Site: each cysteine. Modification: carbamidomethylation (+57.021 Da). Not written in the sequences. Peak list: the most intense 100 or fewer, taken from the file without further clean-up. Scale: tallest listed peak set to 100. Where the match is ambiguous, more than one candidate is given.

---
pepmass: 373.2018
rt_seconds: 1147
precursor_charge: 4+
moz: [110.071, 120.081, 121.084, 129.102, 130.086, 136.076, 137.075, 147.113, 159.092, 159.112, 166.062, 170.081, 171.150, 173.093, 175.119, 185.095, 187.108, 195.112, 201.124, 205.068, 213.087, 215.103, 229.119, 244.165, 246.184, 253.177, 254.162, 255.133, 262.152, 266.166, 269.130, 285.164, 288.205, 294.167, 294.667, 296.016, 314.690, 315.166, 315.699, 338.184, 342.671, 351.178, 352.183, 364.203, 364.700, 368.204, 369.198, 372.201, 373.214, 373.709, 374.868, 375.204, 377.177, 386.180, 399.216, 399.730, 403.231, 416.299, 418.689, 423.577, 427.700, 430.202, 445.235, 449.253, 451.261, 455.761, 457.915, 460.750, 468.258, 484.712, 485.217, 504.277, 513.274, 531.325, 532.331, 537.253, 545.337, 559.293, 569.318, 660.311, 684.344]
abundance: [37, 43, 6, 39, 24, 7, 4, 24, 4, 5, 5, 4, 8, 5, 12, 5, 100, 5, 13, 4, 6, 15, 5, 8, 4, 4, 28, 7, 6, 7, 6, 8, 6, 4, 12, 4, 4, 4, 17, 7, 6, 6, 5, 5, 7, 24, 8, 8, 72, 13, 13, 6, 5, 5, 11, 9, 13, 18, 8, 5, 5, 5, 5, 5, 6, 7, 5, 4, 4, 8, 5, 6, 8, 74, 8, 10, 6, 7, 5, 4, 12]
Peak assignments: 147.113 y1 +K | 569.318 y4 +HER | 285.164 y4(2+) | 684.344 y5 +D | 342.671 y5(2+) | 399.216 y6(2+) +L | 455.761 y7(2+) +I | 513.274 y8(2+) +D | 374.868 y9(3+) +P | 445.235 y11(3+) +PN | 254.162 b2 +RP | 368.204 b3 +N | 129.102 y1-H2O | 130.086 y1-NH3 | 504.277 y8-H2O(2+) | 351.178 b3-NH3 | 338.184 b6-H2O(2+) | 110.071 imm H | 375.204 y9(3+) isotope
Likeliest peptide: RPNPDILDHERK
Match confidence: 0.99
Molecular formula: C63H104N22O20
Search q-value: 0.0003
Precursor neutral mass: 1488.778 Da
Order not shown by the fragments: H9-R11

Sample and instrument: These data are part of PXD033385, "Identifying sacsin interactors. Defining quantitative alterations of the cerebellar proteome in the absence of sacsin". Species in the dataset: Homo sapiens and Mus musculus. Experimental condition: strain: C57BL/6; material: cerebellum; genotype: wild type; extract: whole tissue lysate (8 M urea); method: Orbitrap Exploris 480. The sample was digested using trypsin. Peptide fragmentation: HCD.